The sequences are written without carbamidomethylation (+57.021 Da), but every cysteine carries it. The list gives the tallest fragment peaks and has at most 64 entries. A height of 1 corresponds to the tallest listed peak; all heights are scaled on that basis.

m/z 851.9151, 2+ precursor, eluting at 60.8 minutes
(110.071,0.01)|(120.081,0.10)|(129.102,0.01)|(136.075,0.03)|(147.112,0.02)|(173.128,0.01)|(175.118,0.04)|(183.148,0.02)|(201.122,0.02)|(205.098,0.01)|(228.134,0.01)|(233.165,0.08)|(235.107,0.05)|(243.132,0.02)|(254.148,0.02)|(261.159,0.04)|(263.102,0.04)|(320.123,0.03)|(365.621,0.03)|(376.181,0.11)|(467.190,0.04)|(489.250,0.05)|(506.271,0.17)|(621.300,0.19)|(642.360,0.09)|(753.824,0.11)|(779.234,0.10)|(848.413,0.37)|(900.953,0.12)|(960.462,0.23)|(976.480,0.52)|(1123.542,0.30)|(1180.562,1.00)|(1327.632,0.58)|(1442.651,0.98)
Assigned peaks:
mz,ion
175.12,y1 +R
506.27,y3 +LW[Dioxidation]
621.30,y4 +D
848.41,y6 +NI
976.48,y7 +Q
1123.54,y8 +F
1180.56,y9 +G
1327.63,y10 +F
1442.65,y11 +D
261.16,b2 +IF
376.18,b3 +D
489.25,y3-NH3
233.17,a2
228.13,int NI
235.11,int FD-CO
263.10,int FD
320.12,int DFG
467.19,int FDFG
120.08,immonium F
Likeliest peptide: IFDFGFQNIDLW[Dioxidation]R
Posterior probability: 0.90
Chemical formula: C81H111N19O22
Calculated monoisotopic mass: 1701.8151 Da
Precursor error: +0.3 ppm
Intensity explained: 85%
Bonds covered: 9 of 12
Precursor neutral mass: 1701.816 Da
Order not fixed by the main ion series: I1-F2, N8-I9, L11-W12

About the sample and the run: Organism of origin: Polytomella sp. SAG 198.80. Experimental condition: strain: SAG 198.80; material: cells; medium: HBP medium with butyrate (1 gC/L); time: exponential growth phase. Enzyme: trypsin. Analysis was carried out on Q Exactive HF.